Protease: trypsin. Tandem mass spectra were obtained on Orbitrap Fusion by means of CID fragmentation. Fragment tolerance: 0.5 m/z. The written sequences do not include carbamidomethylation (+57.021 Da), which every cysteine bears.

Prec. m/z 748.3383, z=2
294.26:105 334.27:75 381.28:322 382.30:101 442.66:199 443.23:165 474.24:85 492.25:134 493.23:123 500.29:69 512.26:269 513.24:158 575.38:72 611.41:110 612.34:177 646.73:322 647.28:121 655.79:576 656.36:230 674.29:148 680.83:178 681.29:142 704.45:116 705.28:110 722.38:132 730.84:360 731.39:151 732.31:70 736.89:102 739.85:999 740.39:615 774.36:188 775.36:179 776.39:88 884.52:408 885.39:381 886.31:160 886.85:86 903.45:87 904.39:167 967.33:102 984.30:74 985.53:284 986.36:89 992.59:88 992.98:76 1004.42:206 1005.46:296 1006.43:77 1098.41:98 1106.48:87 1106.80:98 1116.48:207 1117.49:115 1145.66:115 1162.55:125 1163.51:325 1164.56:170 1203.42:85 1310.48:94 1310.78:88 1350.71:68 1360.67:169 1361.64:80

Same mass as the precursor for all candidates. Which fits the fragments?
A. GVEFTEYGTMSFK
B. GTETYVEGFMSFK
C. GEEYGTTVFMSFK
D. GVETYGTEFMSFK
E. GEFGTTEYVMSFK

Result: E, GEFGTTEYVMSFK. Matches (b and y ions) = 4 for A, 4 for B, 5 for C, 4 for D and 14 for E.

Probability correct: 99%
Assigned peaks: 655.79 = y11++, 381.28 = y3+, 512.26 = y4+, 1004.42 = y8+, 774.36 = y6+, 492.25 = b5+, 722.38 = b7+, 1162.55 = y10+, 611.41 = y5+, 294.26 = y2+, 382.30 = y3+ M+1, 903.45 = y7+, 474.24 = b5-H2O+, 334.27 = b3+, 984.30 = b9+, 575.38 = b6-H2O+